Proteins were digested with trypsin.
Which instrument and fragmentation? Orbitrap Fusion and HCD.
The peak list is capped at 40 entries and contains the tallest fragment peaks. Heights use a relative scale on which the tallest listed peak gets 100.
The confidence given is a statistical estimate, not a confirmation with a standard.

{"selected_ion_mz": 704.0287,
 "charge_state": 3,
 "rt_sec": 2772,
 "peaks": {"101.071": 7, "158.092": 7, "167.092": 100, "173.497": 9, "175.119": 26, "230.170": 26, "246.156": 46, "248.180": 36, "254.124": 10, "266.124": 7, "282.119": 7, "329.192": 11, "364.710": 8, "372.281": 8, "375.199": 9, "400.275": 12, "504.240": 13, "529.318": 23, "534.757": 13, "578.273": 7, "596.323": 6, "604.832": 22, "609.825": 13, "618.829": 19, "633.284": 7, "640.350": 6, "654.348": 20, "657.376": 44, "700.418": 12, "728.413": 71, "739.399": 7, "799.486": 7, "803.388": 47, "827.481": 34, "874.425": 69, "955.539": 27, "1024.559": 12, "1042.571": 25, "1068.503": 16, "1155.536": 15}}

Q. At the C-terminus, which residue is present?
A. Arginine [R].

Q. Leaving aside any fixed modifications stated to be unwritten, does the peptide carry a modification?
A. Yes, namely a TMT 6/10/11-plex tag on the N-terminus and carbamidomethylation on H9.

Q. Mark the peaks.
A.
175.119 → y1
246.156 → y2
375.199 → y3
504.240 → y4
633.284 → y5
803.388 → y7
874.425 → y8
1068.503 → y9
534.757 → y9^2
1155.536 → y10
578.273 → y10^2
400.275 → b2
529.318 → b3
657.376 → b4
728.413 → b5
827.481 → b6
955.539 → b7
1042.571 → b8
618.829 → b9^2
654.348 → b10^2
739.399 → b12^2
158.092 → y1-NH3
640.350 → b4-NH3
1024.559 → b8-H2O
609.825 → b9-H2O^2
372.281 → a2
700.418 → a5
799.486 → a6
254.124 → internal-SH[+57.0215]-CO
266.124 → internal-H[+57.0215]A
282.119 → internal-SH[+57.0215]
101.071 → immonium Q
230.170 → intact tag

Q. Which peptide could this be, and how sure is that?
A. [+229.1629]-GIEQAVQSH[+57.0215]AVAEEEAR
ID confidence: 0.90
Alternatives: nothing close